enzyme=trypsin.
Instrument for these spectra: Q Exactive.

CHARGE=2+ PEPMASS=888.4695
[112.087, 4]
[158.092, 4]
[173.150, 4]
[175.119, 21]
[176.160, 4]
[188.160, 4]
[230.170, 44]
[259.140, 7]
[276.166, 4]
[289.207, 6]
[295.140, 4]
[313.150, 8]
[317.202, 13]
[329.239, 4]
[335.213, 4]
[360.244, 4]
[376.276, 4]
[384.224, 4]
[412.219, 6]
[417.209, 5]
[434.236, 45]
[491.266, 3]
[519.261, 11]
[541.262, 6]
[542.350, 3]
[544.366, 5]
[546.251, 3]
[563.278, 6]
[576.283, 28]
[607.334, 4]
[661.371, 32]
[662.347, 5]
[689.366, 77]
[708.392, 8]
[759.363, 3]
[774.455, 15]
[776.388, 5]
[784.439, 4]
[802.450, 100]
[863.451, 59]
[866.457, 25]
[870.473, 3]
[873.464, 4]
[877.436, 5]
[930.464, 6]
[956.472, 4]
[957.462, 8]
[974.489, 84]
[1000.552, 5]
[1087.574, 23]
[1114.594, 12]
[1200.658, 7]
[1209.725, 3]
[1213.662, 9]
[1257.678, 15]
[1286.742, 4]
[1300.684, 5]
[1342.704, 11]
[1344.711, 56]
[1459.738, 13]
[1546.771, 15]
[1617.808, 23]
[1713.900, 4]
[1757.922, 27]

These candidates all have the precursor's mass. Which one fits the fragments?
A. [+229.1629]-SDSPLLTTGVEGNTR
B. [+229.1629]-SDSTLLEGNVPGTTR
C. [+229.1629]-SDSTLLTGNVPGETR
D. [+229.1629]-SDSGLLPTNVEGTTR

[+229.1629]-SDSGLLPTNVEGTTR, listed as D.

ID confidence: very strong
Matched peaks: Imm-R-17 112.087; y1-17 158.092; y1 175.119; cleaved tag 230.170; y2-17 259.140; y2 276.166; a1 289.207; PTN-18 internal 295.140; PTN internal 313.150; b1 317.202; PTNV internal 412.219; y4-17 417.209; y4 434.236; a3 491.266; b3 519.261; PTNVE internal 541.262; y5-17 546.251; y5 563.278; b4 576.283; a5 661.371; y6 662.347; b5 689.366; y7-17 759.363; a6 774.455; y7 776.388; b6-18 784.439; b6 802.450; y8 877.436; y9-18 956.472; y9-17 957.462; y9 974.489; b8 1000.552; y10 1087.574; b9 1114.594; y11 1200.658; b10 1213.662; y12 1257.678; b11 1342.704; y13 1344.711; y14 1459.738